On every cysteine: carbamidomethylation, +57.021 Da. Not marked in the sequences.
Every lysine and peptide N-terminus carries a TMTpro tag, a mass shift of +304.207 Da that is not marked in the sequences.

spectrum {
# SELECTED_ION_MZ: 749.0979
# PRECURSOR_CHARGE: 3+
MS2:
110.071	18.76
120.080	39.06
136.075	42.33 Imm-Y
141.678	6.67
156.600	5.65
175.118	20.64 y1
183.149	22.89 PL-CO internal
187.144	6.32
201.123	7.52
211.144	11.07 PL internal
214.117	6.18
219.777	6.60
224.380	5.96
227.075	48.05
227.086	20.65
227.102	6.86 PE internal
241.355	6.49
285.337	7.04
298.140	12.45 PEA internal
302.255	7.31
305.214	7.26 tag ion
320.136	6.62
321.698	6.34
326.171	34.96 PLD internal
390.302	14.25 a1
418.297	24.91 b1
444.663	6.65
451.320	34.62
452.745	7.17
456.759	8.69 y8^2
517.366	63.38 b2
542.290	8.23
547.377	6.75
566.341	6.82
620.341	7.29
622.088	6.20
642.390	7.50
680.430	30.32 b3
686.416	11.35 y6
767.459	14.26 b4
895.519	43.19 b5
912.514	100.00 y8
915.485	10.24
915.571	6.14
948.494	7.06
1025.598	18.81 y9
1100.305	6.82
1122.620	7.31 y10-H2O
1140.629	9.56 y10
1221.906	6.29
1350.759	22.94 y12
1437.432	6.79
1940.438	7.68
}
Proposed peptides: {"LVYSQPLDLPEAVEVIR": "99%"}
Modifications: only the fixed ones; Chemical formula: C97[13C]7H170N22[15N]2O30; Intensity explained: 60%; Bonds covered: 10 of 16; Protein match: Dmx-like 2 (Dmxl2, F1M3W5); Protein positions: 978-994; Species: Rattus norvegicus; Order not fixed by the main ion series: P6-L7, P10-E11, A12-I16

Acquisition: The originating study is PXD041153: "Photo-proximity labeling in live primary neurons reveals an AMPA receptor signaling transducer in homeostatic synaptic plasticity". Species of origin: Rattus norvegicus. Recorded for this sample: material: primary neurons. Digested with trypsin. The peptides were measured on Orbitrap Exploris 480. Charge deconvolution was applied to those fragments whose charge was readable.